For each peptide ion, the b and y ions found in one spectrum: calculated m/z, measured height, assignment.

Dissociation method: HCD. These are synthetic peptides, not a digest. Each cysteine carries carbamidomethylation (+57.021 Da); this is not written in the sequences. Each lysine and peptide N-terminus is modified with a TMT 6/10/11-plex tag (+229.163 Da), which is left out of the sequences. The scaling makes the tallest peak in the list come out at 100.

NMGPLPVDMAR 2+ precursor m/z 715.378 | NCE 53
175.119 : 86.0 "y_1"
246.156 : 12.0 "y_2"
344.213 : 100.0 "b_1"
377.197 : 57.0 "y_3"
475.254 : 31.0 "b_2"
492.223 : 4.0 "y_4"
532.275 : 78.0 "b_3"
591.292 : 1.0 "y_5"
629.328 : 12.0 "b_4"
688.345 : 5.0 "y_6"
742.412 : 13.0 "b_5"
955.503 : 2.0 "y_9"

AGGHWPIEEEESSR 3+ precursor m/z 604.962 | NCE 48
175.119 : 31.0 "y_1"
262.151 : 8.0 "y_2"
276.658 : 15.0 "b_4 2+"
301.207 : 22.0 "b_1"
349.183 : 18.0 "y_3"
358.229 : 31.0 "b_2"
369.698 : 5.0 "b_5 2+"
415.250 : 100.0 "b_3"
418.224 : 5.0 "b_6 2+"
478.226 : 8.0 "y_4"
552.309 : 33.0 "b_4"
607.268 : 6.0 "y_5"
736.311 : 6.0 "y_6"
865.353 : 9.0 "y_7"
978.437 : 4.0 "y_8"
1075.490 : 5.0 "y_9"

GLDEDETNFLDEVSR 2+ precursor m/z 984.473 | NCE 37
175.119 : 35.0 "y_1"
262.151 : 11.0 "y_2"
287.192 : 28.0 "b_1"
361.219 : 26.0 "y_3"
400.276 : 18.0 "b_2"
490.262 : 100.0 "y_4"
515.303 : 76.0 "b_3"
605.289 : 12.0 "y_5"
644.345 : 17.0 "b_4"
718.373 : 6.0 "y_6"
759.372 : 56.0 "b_5"
865.441 : 9.0 "y_7"
888.415 : 27.0 "b_6"
979.484 : 7.0 "y_8"
989.462 : 14.0 "b_7"
1080.532 : 16.0 "y_9"
1103.505 : 31.0 "b_8"
1209.575 : 32.0 "y_10"
1250.574 : 13.0 "b_9"
1324.602 : 9.0 "y_11"
1363.658 : 4.0 "b_10"
1453.644 : 19.0 "y_12"
1478.685 : 15.0 "b_11"
1568.671 : 7.0 "y_13"
1607.727 : 5.0 "b_12"
1681.755 : 3.0 "y_14"
1706.796 : 1.0 "b_13"
1793.828 : 5.0 "b_14"

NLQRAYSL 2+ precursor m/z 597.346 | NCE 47
132.102 : 16.0 "y_1"
219.134 : 23.0 "y_2"
344.213 : 100.0 "b_1"
371.232 : 25.0 "b_4 2+"
406.751 : 5.0 "b_5 2+"
457.297 : 77.0 "b_2"
488.282 : 3.0 "b_6 2+"
531.798 : 2.0 "b_7 2+"
585.356 : 42.0 "b_3"
609.336 : 5.0 "y_5"
737.394 : 8.0 "y_6"
850.478 : 4.0 "y_7"

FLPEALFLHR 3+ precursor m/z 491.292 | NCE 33
156.593 : 2.0 "y_2 2+"
175.119 : 22.0 "y_1"
213.135 : 3.0 "y_3 2+"
286.669 : 10.0 "y_4 2+"
312.178 : 22.0 "y_2"
343.211 : 5.0 "y_5 2+"
377.239 : 25.0 "b_1"
378.729 : 2.0 "y_6 2+"
425.262 : 42.0 "y_3"
490.323 : 100.0 "b_2"
491.777 : 2.0 "y_8 2+"
572.330 : 88.0 "y_4"
587.375 : 2.0 "b_3"
685.414 : 30.0 "y_5"
716.418 : 64.0 "b_4"
756.452 : 25.0 "y_6"
787.455 : 54.0 "b_5"
885.494 : 8.0 "y_7"
900.539 : 13.0 "b_6"
982.547 : 2.0 "y_8"
1047.608 : 2.0 "b_7"

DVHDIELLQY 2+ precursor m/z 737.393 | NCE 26
182.081 : 1.0 "y_1"
310.140 : 12.0 "y_2"
345.197 : 2.0 "b_1"
405.221 : 8.0 "b_5 2+"
423.224 : 3.0 "y_3"
444.266 : 2.0 "b_2"
469.743 : 93.0 "b_6 2+"
526.285 : 100.0 "b_7 2+"
536.308 : 1.0 "y_4"
581.324 : 4.0 "b_3"
582.827 : 22.0 "b_8 2+"
646.856 : 19.0 "b_9 2+"
696.351 : 8.0 "b_4"
809.435 : 6.0 "b_5"
938.478 : 12.0 "b_6"
1051.562 : 14.0 "b_7"
1164.646 : 14.0 "b_8"

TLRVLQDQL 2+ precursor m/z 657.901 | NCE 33
260.160 : 2.0 "y_2"
331.218 : 3.0 "b_1"
375.187 : 2.0 "y_3"
406.781 : 2.0 "b_5 2+"
444.302 : 1.0 "b_2"
470.811 : 5.0 "b_6 2+"
528.324 : 100.0 "b_7 2+"
592.353 : 22.0 "b_8 2+"
600.403 : 2.0 "b_3"
812.556 : 2.0 "b_5"
871.500 : 1.0 "y_7"
940.614 : 2.0 "b_6"
984.584 : 1.0 "y_8"
1055.641 : 2.0 "b_7"

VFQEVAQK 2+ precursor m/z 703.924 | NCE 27
329.239 : 100.0 "b_1"
376.276 : 52.0 "y_1"
476.307 : 31.0 "b_2"
504.334 : 23.0 "y_2"
575.371 : 42.0 "y_3"
604.366 : 22.0 "b_3"
674.440 : 36.0 "y_4"
733.408 : 37.0 "b_4"
803.482 : 20.0 "y_5"
832.477 : 23.0 "b_5"
903.514 : 13.0 "b_6"
931.541 : 15.0 "y_6"
1031.572 : 11.0 "b_7"
1078.609 : 43.0 "y_7"

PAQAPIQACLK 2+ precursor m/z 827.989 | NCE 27
327.223 : 2.0 "b_1"
376.276 : 42.0 "y_1"
398.260 : 35.0 "b_2"
489.360 : 14.0 "y_2"
526.319 : 73.0 "b_3"
529.815 : 3.0 "y_7 2+"
565.334 : 2.0 "y_8 2+"
597.356 : 100.0 "b_4"
649.390 : 18.0 "y_3"
694.409 : 2.0 "b_5"
720.428 : 18.0 "y_4"
807.493 : 13.0 "b_6"
848.486 : 15.0 "y_5"
935.551 : 10.0 "b_7"
961.570 : 3.0 "y_6"
1006.588 : 7.0 "b_8"
1058.623 : 69.0 "y_7"
1129.660 : 21.0 "y_8"
1166.619 : 6.0 "b_9"
1257.719 : 9.0 "y_9"
1279.703 : 7.0 "b_10"
1328.756 : 4.0 "y_10"

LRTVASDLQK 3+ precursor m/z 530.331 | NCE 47
250.181 : 25.0 "b_2 2+"
300.705 : 14.0 "b_3 2+"
309.213 : 1.0 "y_3 2+"
343.254 : 22.0 "b_1"
350.239 : 9.0 "b_4 2+"
376.276 : 98.0 "y_1"
385.758 : 7.0 "b_5 2+"
410.242 : 1.0 "y_5 2+"
429.274 : 10.0 "b_6 2+"
486.787 : 100.0 "b_7 2+"
499.355 : 6.0 "b_2"
504.334 : 49.0 "y_2"
543.329 : 5.0 "b_8 2+"
600.403 : 4.0 "b_3"
607.359 : 2.0 "b_9 2+"
617.418 : 21.0 "y_3"
699.471 : 3.0 "b_4"
732.445 : 6.0 "y_4"
770.509 : 2.0 "b_5"
819.477 : 7.0 "y_5"
857.541 : 4.0 "b_6"
890.514 : 4.0 "y_6"
972.568 : 37.0 "b_7"
989.583 : 1.0 "y_7"
1085.652 : 3.0 "b_8"
1090.631 : 2.0 "y_8"
1213.710 : 2.0 "b_9"